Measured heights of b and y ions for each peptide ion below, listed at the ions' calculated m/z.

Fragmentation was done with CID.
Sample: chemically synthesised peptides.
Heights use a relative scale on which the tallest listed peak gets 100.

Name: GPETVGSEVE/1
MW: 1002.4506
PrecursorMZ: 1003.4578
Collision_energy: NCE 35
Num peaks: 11
385.172 2 b4
484.240 10 b5
520.225 5 y5
541.262 2 b6
619.293 15 y6
628.294 5 b7
720.341 16 y7
757.336 46 b8
849.384 2 y8
856.405 100 b9
946.436 2 y9

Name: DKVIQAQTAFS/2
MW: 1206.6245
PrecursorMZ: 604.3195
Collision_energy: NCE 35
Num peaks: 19
244.129 2 b2
253.118 12 y2
324.155 1 y3
343.198 3 b3
425.203 9 y4
456.282 19 b4
478.264 8 b9++
551.798 100 b10++
553.262 12 y5
584.340 14 b5
624.299 16 y6
655.377 13 b6
752.357 18 y7
783.436 21 b7
865.441 4 y8
884.484 6 b8
955.521 33 b9
964.510 4 y9
1102.589 2 b10

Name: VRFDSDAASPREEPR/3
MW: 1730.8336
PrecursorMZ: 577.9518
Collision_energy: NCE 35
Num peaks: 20
175.119 3 y1
256.177 1 b2
272.172 48 y2
401.214 1 y3
435.725 1 y7++
506.762 40 y9++
518.272 10 b4
530.257 1 y4
564.276 2 y10++
601.799 3 b11++
607.792 11 y11++
665.305 3 y12++
666.321 12 b12++
720.331 36 b6
730.842 100 b13++
738.839 7 y13++
779.368 4 b14++
791.368 3 b7
862.405 3 b8
949.437 2 b9

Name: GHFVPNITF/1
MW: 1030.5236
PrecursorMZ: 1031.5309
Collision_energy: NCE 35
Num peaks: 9
342.156 14 b3
441.224 24 b4
538.277 2 b5
591.314 100 y5
652.320 5 b6
690.382 13 y6
765.404 63 b7
837.451 7 y7
866.452 40 b8

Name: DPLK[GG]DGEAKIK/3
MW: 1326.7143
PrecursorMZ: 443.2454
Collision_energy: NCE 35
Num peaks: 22
194.650 5 y3++
213.087 14 b2
230.168 18 y4++
260.197 5 y2
284.658 9 b4++
323.200 77 y6++
326.171 18 b3
342.172 9 b5++
380.714 27 y7++
388.292 9 y3
435.204 5 b7++
459.329 27 y4
501.783 82 y8++
534.770 5 b9++
558.325 100 y9++
568.309 18 b4
588.372 5 y5
591.312 9 b10++
606.851 36 y10++
645.393 9 y6
683.336 14 b5
760.420 5 y7

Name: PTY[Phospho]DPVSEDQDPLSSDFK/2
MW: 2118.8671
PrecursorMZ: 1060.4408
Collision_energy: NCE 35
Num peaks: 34
409.208 2 y3
442.137 9 b3
496.240 8 y4
557.164 72 b4
576.264 2 y10++
583.272 15 y5
640.786 1 y11++
654.217 5 b5
684.302 2 y12++
696.356 3 y6
753.286 45 b6
782.362 6 y14++
793.409 100 y7
840.318 7 b7
908.436 16 y8
961.391 4 y16++
969.360 16 b8
1011.914 19 y17++
1036.495 18 y9
1084.387 17 b9
1151.521 31 y10
1212.446 8 b10
1280.564 14 y11
1327.473 69 b11
1367.596 83 y12
1466.665 5 y13
1537.609 11 b13
1563.717 77 y14
1624.641 3 b14
1678.744 8 y15
1711.673 2 b15
1826.700 13 b16
1921.774 2 y16
1973.769 4 b17

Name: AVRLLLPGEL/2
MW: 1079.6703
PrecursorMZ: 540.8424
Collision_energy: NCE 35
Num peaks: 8
327.214 1 b3
415.219 93 y4
475.295 49 b9++
528.303 18 y5
553.382 19 b5
666.466 100 b6
820.540 2 b8
949.583 4 b9

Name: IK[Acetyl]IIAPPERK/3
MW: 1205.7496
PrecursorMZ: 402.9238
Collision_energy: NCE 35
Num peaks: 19
152.111 2 y2++
199.144 4 b3++
255.686 2 b4++
265.158 2 y4++
284.197 26 b2
291.205 1 b5++
303.214 3 y2
313.685 100 y5++
339.731 2 b6++
349.203 11 y6++
397.281 5 b3
432.257 4 y3
462.287 64 y8++
510.365 17 b4
529.309 63 y4
547.340 19 y9++
581.402 50 b5
626.362 22 y5
697.399 7 y6

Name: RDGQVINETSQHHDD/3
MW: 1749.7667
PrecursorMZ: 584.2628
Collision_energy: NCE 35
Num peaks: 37
229.111 4 b4++
249.072 5 y2
272.135 5 b2
278.646 2 b5++
326.128 4 y5++
329.157 2 b3
335.188 4 b6++
369.644 7 y6++
386.131 14 y3
392.209 2 b7++
420.168 20 y7++
456.730 13 b8++
457.215 44 b4
484.689 8 y8++
507.254 7 b9++
523.190 26 y4
541.710 25 y9++
550.770 5 b10++
556.284 100 b5
598.252 6 y10++
614.799 2 b11++
647.787 4 y11++
651.248 8 y5
669.368 54 b6
683.329 11 b12++
711.816 2 y12++
738.280 52 y6
740.327 15 y13++
751.858 17 b13++
783.411 20 b7
797.840 4 y14++
809.372 1 b14++
839.328 36 y7
912.453 13 b8
968.370 15 y8
1013.501 2 b9
1082.413 26 y9

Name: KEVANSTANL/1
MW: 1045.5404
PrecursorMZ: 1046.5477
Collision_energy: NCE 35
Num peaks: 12
357.213 4 b3
418.230 3 y4
428.250 10 b4
542.293 18 b5
619.305 11 y6
629.325 17 b6
690.342 13 y7
730.373 37 b7
789.410 9 y8
801.410 98 b8
915.453 100 b9
918.453 7 y9

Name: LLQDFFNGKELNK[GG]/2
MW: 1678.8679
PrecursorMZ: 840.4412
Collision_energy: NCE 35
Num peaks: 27
261.156 28 y1
355.234 7 b3
375.199 42 y2
458.746 3 y7++
470.261 17 b4
488.283 19 y3
532.282 1 b9++
605.814 6 y9++
617.329 30 b5
653.346 3 b11++
663.328 2 y10++
710.367 27 b12++
727.357 51 y11++
745.420 12 y5
764.398 19 b6
783.899 100 y12++
802.442 52 y6
878.441 11 b7
916.485 45 y7
935.462 4 b8
1063.553 63 y8
1192.600 25 b10
1210.621 32 y9
1305.684 46 b11
1325.648 23 y10
1419.727 44 b12
1453.707 2 y11

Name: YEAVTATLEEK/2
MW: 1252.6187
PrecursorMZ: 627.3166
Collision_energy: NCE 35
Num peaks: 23
276.155 3 y2
293.113 41 b2
310.169 1 y5++
364.150 39 b3
396.211 1 y7++
405.198 10 y3
445.745 2 y8++
463.219 25 b4
481.264 2 y9++
518.282 10 y4
545.785 7 y10++
564.266 9 b5
619.330 26 y5
635.304 2 b6
690.367 29 y6
736.351 3 b7
791.415 96 y7
849.435 4 b8
890.483 28 y8
961.520 100 y9
978.478 4 b9
1090.563 3 y10
1107.520 3 b10

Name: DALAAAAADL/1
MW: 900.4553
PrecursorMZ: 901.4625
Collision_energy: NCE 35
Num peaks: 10
371.193 5 b4
442.230 7 b5
460.240 3 y5
513.267 19 b6
531.277 5 y6
584.304 52 b7
602.314 3 y7
655.341 90 b8
715.398 2 y8
770.368 100 b9

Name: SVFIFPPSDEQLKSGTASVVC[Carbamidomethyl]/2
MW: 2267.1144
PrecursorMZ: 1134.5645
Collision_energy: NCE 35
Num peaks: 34
594.329 4 b5
691.381 34 b6
693.324 6 y7
740.851 1 y14++
744.890 1 b13++
780.356 4 y8
788.434 3 b7
789.377 7 y15++
816.917 1 b15++
837.904 15 y16++
867.441 2 b16++
875.466 3 b8
902.959 3 b17++
908.451 14 y9
911.438 3 y17++
946.475 4 b18++
990.493 9 b9
996.010 12 b19++
1021.535 10 y10
1041.514 1 y19++
1045.544 38 b20++
1119.536 2 b10
1247.594 6 b11
1278.636 17 y12
1360.678 14 b12
1393.663 4 y13
1480.695 11 y14
1488.773 11 b13
1575.805 6 b14
1577.748 100 y15
1674.800 13 y16
1733.875 4 b16
1804.912 10 b17
1891.944 3 b18